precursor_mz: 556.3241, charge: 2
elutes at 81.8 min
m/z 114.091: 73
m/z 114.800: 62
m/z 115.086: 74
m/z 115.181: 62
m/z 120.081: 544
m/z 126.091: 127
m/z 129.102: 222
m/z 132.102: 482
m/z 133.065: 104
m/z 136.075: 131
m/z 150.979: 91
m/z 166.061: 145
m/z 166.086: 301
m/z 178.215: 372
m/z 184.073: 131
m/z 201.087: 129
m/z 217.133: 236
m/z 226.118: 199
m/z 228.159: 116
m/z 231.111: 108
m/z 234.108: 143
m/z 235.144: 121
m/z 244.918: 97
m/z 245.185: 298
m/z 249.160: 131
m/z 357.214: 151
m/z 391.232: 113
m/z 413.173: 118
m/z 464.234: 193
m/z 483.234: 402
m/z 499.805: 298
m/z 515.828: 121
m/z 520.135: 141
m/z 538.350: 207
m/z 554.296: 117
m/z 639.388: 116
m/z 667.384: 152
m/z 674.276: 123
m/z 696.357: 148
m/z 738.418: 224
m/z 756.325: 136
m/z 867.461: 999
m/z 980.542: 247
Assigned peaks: {"132.102": "y1+ +L", "245.185": "y2+ +L", "391.232": "b3+ +KYV", "554.296": "b4+ +Y", "667.384": "b5+ +I", "738.418": "b6+ +A", "867.461": "b7+ +E", "980.542": "b8+ +L", "114.091": "y1-H2O+", "639.388": "a5+", "136.075": "immonium Y"}
Interpretation: KYVYIAELL - very high
Mods: none; Error: +1.0 ppm; Intensity explained: 35%; Bond coverage: 6 of 8; Protein: Serum paraoxonase/arylesterase 1 (PON1, P27169); Species: Homo sapiens

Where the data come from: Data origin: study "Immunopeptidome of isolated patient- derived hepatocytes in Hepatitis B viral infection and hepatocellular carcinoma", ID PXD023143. The biological source of the sample is Homo sapiens. Sample conditions: extract: HLA-I bound peptides (immunoprecipitation). The peptides were not produced by a protease digestion step. Spectra from Orbitrap Fusion Lumos, fragmentation method HCD.